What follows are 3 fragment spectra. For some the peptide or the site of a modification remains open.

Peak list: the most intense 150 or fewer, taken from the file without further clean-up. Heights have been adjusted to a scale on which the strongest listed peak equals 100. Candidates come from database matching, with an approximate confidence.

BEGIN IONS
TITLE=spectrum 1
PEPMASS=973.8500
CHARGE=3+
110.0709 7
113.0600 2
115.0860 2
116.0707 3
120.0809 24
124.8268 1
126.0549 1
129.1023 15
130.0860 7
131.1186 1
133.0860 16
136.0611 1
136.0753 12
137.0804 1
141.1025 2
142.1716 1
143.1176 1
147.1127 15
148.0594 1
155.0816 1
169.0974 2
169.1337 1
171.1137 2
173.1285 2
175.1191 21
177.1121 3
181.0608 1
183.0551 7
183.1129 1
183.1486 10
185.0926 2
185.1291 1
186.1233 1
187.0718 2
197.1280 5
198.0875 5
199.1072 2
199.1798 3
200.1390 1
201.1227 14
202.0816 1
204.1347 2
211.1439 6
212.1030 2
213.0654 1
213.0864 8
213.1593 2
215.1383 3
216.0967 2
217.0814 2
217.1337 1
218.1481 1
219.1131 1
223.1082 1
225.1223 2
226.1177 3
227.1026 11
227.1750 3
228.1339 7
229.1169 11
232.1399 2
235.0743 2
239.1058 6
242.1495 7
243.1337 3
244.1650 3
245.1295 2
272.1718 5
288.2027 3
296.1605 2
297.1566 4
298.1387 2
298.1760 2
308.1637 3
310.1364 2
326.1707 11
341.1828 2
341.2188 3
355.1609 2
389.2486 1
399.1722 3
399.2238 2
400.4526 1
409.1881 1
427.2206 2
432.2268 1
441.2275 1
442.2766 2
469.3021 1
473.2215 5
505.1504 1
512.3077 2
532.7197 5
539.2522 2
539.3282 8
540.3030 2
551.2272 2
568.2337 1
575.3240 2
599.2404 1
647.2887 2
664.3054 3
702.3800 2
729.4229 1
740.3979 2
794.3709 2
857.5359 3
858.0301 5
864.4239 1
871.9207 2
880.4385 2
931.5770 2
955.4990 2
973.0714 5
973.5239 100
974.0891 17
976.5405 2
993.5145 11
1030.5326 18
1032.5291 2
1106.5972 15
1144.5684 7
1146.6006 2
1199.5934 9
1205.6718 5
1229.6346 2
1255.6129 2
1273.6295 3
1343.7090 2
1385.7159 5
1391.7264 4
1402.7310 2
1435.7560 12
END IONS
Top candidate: LGHPQEFALLVQ[Deamidated]SIIQNPMLNGETIR, probability 60%; alternatively LGHPQEFALLVQSIIQ[Deamidated]NPMLNGETIR, probability 15%; alternatively LGHPQEFALLVQSIIQNPMLNGETIR with an M+1 precursor, probability 5%; alternatively anything else, probability 20%
Deamidation and a 13C precursor both add about 1 Da.
Protein: 3-hydroxyacyl-CoA dehydrogenase type-2 (LOC118264892, A0A9R0EGY3)
Ions assigned, taking the likeliest candidate:
120.0809  Imm-F
175.1191  y1
1030.5326  y9
1106.5972  b10
993.5145  b9
1144.5684  y10
110.0709  Imm-H
1205.6718  b11
1385.7159  y12
288.2027  y2
880.4385  b8
1255.6129  y11-NH3
702.3800  b13-H2O++
355.1609  internal PQE
575.3240  y5
955.4990  y17-NH3++
171.1137  b2
389.2486  y3
186.1233  y3-H2O++
143.1176  a2

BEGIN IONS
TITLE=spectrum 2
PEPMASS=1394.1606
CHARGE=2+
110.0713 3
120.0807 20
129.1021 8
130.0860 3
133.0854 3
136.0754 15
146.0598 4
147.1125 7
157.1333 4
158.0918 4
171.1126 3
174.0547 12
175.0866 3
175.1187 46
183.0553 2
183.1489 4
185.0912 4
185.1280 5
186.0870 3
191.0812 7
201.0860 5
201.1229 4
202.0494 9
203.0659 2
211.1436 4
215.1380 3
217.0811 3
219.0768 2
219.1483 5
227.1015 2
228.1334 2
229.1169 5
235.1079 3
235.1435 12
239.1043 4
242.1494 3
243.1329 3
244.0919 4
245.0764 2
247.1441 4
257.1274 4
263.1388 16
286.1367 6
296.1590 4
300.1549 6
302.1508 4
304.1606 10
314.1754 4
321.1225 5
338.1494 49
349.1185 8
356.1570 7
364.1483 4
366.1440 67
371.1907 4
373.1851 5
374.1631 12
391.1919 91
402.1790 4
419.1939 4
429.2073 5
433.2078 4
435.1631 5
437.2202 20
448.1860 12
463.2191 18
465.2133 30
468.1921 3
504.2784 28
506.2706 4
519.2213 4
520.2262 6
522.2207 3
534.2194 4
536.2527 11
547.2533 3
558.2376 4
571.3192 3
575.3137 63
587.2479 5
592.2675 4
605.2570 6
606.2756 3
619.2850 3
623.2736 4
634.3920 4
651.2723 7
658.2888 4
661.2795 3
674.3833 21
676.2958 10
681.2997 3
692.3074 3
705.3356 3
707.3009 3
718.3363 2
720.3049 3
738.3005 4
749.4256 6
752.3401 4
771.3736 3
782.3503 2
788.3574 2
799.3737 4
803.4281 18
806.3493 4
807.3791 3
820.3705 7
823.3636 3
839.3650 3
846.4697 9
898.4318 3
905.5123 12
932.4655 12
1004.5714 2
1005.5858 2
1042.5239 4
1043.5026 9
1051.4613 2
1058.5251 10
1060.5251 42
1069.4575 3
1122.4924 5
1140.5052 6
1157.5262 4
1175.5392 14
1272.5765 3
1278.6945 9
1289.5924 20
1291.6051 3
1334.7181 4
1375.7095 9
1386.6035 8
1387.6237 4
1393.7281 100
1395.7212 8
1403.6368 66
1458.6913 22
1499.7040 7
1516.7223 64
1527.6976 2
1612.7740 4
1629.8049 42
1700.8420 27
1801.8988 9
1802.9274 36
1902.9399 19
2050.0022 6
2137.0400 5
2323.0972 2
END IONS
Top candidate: W[Dioxidation]FVADSFTTALLNNDQEEVAISER, probability 90%
Bonds covered: 22 of 23
Protein: Lamin-C (LOC118270530, A0A2H1V9Y5)
Ions assigned:
391.1919  y3
366.1440  b2
1403.6368  y12
1516.7223  y13
575.3137  y5
338.1494  a2
175.1187  y1
1629.8049  y14
1060.5251  y9
465.2133  b3
504.2784  y4
1700.8420  y15
674.3833  y6
1289.5924  y11
437.2202  a3
120.0807  Imm-F
1902.9399  y17
803.4281  y7
932.4655  y8
374.1631  y3-NH3
536.2527  b4
304.1606  y2
1043.5026  y9-NH3
1801.8988  y16
1386.6035  y12-NH3
651.2723  b5
191.0812  a1
1499.7040  y13-NH3
300.1549  internal EVA
286.1367  internal VAD
1140.5052  b10-H2O
2050.0022  y18
373.1851  y3-H2O
185.1280  internal AL
219.1483  internal FV-CO
2137.0400  y19
229.1169  internal EV
158.0918  y1-NH3
738.3005  b6
247.1441  internal FV
1042.5239  y9-H2O
157.1333  internal AL-CO
433.2078  internal FVAD
244.0919  internal DQ
1612.7740  b14
201.1229  internal IS
217.0811  internal SE
1069.4575  b9-H2O
720.3049  b6-H2O
1272.5765  y11-NH3
235.1079  internal SF
171.1126  internal VA
2323.0972  y21
203.0659  internal DS
228.1334  internal LN

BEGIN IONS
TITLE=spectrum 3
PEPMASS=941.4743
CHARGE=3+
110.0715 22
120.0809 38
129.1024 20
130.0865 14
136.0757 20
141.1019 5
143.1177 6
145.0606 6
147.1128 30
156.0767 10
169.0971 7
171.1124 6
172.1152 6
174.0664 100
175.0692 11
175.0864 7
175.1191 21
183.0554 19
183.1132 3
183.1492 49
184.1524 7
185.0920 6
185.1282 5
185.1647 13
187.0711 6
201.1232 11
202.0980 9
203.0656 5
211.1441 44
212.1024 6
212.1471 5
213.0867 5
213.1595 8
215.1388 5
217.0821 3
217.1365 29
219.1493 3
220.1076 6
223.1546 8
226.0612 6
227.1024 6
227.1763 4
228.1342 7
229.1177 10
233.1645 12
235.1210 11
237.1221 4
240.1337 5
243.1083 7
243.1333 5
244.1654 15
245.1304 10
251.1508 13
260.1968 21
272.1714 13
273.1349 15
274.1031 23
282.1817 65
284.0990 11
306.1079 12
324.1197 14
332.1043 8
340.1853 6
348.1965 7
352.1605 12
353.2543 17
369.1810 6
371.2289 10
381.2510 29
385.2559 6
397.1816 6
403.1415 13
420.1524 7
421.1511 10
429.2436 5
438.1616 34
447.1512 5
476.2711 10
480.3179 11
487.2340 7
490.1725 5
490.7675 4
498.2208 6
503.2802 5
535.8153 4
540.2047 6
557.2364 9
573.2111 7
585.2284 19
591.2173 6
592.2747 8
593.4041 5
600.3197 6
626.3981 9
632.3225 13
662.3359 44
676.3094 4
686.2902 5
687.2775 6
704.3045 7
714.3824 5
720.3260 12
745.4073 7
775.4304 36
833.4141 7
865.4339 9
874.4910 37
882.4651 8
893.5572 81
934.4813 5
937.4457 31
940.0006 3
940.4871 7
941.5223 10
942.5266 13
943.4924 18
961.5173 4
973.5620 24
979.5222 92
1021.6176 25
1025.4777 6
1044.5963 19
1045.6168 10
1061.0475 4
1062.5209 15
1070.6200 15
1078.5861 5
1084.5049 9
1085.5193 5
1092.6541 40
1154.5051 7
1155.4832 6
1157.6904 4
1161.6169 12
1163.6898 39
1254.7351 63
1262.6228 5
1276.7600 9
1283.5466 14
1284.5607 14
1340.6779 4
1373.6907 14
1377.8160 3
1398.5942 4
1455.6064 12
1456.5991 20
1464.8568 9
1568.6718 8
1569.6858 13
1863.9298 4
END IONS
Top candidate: MLNQLQHC[Carbamidomethyl]EEN[Deamidated]GIPLAVVLGESELK, probability 95%
Bonds covered: 19 of 24
Ions assigned:
282.1817  internal PLA
1254.7351  y12
662.3359  y6
874.4910  y8
775.4304  y7
147.1128  y1
381.2510  internal GIPL
217.1365  a2
973.5620  y9
274.1031  internal GES
110.0715  Imm-H
260.1968  y2
1456.5991  b12 13C
129.1024  y1-H2O
1044.5963  y10
1283.5466  b10
130.0865  y1-NH3
1284.5607  b10 13C
1569.6858  b13 13C
1455.6064  b12
480.3179  internal PLAVV
476.2711  y4
371.2289  y3-H2O
245.1304  b2
865.4339  b7
1568.6718  b13
487.2340  b4
1154.5051  b9
1025.4777  b8
600.3197  b5
593.4041  internal PLAVVL
1157.6904  y11
1398.5942  b11

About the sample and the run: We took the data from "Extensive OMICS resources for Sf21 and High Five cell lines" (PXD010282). Species listed for the study: Spodoptera frugiperda and Trichoplusia ni. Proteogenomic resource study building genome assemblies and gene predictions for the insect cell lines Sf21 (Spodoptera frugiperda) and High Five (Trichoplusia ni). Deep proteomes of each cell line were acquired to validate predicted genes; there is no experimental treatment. Protease for the digest: trypsin. The peak lists were processed by MaxQuant, which moves fragments of known charge to their 1+ m/z.